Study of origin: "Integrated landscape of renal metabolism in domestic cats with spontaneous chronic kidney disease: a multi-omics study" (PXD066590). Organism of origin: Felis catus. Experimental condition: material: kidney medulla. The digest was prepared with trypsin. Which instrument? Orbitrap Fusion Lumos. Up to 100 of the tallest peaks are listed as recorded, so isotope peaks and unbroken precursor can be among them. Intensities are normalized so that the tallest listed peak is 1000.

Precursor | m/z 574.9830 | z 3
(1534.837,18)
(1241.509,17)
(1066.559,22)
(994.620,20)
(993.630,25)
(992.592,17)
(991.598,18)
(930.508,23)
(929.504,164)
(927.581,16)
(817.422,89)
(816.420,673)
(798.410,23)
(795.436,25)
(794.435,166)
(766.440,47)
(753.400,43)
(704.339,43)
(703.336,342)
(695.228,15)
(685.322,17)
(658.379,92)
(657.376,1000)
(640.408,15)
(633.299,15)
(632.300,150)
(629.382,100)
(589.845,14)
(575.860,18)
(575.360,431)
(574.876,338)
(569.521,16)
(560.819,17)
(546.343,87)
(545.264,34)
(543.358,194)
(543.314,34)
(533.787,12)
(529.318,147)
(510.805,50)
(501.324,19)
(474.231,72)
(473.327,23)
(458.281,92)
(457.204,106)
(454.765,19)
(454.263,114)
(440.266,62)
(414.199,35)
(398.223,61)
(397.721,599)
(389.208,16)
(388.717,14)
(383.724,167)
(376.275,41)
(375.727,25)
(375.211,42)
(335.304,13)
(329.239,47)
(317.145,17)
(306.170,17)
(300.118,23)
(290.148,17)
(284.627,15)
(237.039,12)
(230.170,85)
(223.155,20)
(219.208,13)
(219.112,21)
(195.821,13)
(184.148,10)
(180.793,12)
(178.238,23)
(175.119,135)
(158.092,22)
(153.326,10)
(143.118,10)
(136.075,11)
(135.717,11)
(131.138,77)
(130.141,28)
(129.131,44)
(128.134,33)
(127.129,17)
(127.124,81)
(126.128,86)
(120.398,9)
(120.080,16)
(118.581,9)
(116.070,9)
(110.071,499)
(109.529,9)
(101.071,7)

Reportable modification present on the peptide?
Yes, it has a TMT 6/10/11-plex tag on the N-terminus.

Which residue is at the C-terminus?
Arginine, written R.

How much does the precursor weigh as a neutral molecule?
1721.927 Da. Working: subtract the proton mass 1.00728 from the m/z, then multiply by 3.

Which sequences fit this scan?
[+229.1629]-VEAQHILASAPSDR, probability 99%

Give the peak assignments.
101.071 is immonium Q, 110.071 is immonium H, 126.128 is reporter ion, 127.124 is reporter ion, 127.129 is reporter ion, 128.134 is reporter ion, 129.131 is reporter ion, 130.141 is reporter ion, 131.138 is reporter ion, 158.092 is y1-17, 175.119 is y1, 230.170 is intact tag, 290.148 is y2, 300.118 is internal PSD, 329.239 is b1, 388.717 is b5-18^2+, 389.208 is b5-17^2+, 397.721 is b5^2+, 398.223 is b5^2+ iso1, 440.266 is b2-18, 454.263 is b6^2+, 454.765 is b6^2+ iso1, 457.204 is y4-17, 458.281 is b2, 474.231 is y4, 501.324 is a3, 510.805 is b7^2+, 529.318 is b3, 533.787 is y10^2+, 545.264 is y5, 589.845 is b9^2+, 629.382 is a4, 632.300 is y6, 633.299 is y6 iso1, 657.376 is b4, 658.379 is b4 iso1, 685.322 is y7-18, 703.336 is y7, 704.339 is y7 iso1, 766.440 is a5, 794.435 is b5, 795.436 is b5 iso1, 798.410 is y8-18, 816.420 is y8, 817.422 is y8 iso1, 929.504 is y9, 930.508 is y9 iso1, 1066.559 is y10

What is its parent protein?
Pyrroline-5-carboxylate reductase (PYCR3, A0ABI7VU80), residues 36 to 49.